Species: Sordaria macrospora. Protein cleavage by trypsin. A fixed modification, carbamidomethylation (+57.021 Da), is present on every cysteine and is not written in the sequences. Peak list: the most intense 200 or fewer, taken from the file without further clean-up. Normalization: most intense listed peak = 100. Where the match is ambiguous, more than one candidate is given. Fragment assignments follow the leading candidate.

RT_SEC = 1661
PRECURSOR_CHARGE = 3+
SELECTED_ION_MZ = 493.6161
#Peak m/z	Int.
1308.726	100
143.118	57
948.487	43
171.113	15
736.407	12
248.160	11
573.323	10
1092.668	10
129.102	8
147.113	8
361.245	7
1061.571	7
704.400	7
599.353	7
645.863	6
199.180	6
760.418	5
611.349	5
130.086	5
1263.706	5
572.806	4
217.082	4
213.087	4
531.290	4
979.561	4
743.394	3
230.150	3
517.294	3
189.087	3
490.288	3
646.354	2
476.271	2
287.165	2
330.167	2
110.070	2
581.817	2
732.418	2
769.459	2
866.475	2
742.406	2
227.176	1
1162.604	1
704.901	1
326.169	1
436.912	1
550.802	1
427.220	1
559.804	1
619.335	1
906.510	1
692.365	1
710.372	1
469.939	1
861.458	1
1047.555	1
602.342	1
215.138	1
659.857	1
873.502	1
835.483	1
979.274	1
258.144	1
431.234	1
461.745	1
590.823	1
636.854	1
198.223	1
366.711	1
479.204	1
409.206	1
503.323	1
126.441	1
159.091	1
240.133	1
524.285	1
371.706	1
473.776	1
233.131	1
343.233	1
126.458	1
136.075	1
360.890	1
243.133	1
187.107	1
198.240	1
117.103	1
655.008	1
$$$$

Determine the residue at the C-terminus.
K (lysine).

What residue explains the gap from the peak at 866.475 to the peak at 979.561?
The interval measures 113.086 and matches leucine or isoleucine (L/I), residue mass 113.084.

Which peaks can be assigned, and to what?
147.113 [y(1)], 248.160 [y(2)], 361.245 [y(3)], 476.271 [y(4)], 573.323 [y(5)], 287.165 [y(5)²⁺], 866.475 [y(7)], 979.561 [y(8)], 490.288 [y(8)²⁺], 611.349 [y(10)²⁺], 1308.726 [y(11)], 436.912 [y(11)³⁺], 704.400 [y(12)²⁺], 469.939 [y(12)³⁺], 171.113 [b(2)], 258.144 [b(3)], 769.459 [b(7)], 906.510 [b(8)], 559.804 [b(10)²⁺], 129.102 [y(1)-H2O], 130.086 [y(1)-NH3], 343.233 [y(3)-H2O], 692.365 [y(6)-H2O], 602.342 [y(10)-H2O²⁺], 645.863 [y(11)-H2O²⁺], 646.354 [y(11)-NH3²⁺], 240.133 [b(3)-H2O], 550.802 [b(10)-H2O²⁺], 143.118 [a(2)], 230.150 [a(3)], 187.107 [internal VS], 189.087 [internal SE-CO], 199.180 [internal IL-CO], 213.087 [internal PD], 215.138 [internal IT], 217.082 [internal SE], 227.176 [internal IL], 243.133 [internal EI], 326.169 [internal PDI], 330.167 [internal SEI], 427.220 [internal PDIT], 110.070 [imm(H)], 704.901 [y(12)²⁺ M+1]

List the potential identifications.
AVSEILRHPDITK [0.99]